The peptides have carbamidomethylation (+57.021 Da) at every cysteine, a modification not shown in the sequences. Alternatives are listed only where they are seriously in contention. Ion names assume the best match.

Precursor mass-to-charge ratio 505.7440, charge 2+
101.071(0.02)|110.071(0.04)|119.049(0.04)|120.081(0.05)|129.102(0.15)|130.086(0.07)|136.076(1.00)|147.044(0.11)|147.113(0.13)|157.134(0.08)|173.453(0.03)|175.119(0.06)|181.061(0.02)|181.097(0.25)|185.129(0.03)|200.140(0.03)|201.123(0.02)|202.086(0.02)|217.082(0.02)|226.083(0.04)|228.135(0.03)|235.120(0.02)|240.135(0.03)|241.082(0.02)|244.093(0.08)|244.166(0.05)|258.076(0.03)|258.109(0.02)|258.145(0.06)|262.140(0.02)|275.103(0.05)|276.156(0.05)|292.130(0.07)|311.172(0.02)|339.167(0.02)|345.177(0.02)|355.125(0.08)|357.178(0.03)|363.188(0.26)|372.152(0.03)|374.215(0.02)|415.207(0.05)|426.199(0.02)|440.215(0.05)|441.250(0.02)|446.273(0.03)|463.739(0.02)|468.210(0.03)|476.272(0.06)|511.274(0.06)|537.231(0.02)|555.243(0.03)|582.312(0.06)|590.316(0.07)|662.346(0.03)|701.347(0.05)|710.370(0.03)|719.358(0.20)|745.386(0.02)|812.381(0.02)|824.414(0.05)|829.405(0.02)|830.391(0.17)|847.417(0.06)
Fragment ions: 101.071 is imm. Q; 129.102 is y1-H2O; 130.086 is y1-NH3; 136.076 is imm. Y; 147.113 is y1; 200.140 is internal NI-CO; 201.123 is internal IS; 217.082 is internal SE; 226.083 is internal EN-H2O; 228.135 is internal NI; 244.093 is internal EN; 258.109 is internal QE; 258.145 is y2-H2O; 275.103 is b2-NH3; 276.156 is y2; 292.130 is b2; 339.167 is internal ENI-H2O; 345.177 is y3-H2O; 357.178 is internal ENI; 363.188 is y3; 372.152 is internal QEN; 415.207 is y7-H2O++; 476.272 is y4; 590.316 is y5; 701.347 is y6-H2O; 719.358 is y6; 829.405 is y7-H2O; 830.391 is y7-NH3; 847.417 is y7
Matches:
* YQENISEK (0.99)
Mods: none
Theoretical neutral mass: 1009.4716 Da
Cleavages seen: 7 of 7
Protein match: Polyprenyl synthetase (HMPREF0397_1654, D5REL9)
Protein's organism: Fusobacterium nucleatum
Observed mass: 1009.473 Da
Order not shown by the fragments: none

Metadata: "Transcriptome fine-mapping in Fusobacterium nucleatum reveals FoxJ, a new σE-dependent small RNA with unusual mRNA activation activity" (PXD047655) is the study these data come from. Sample origin: Fusobacterium nucleatum subsp. nucleatum ATCC 23726. Conditions of this sample: strain: ATCC 23726; material: cells; genome: NZ_CP028109.1. The sample was digested using trypsin. Acquisition details: instrument Orbitrap Fusion, fragmentation HCD.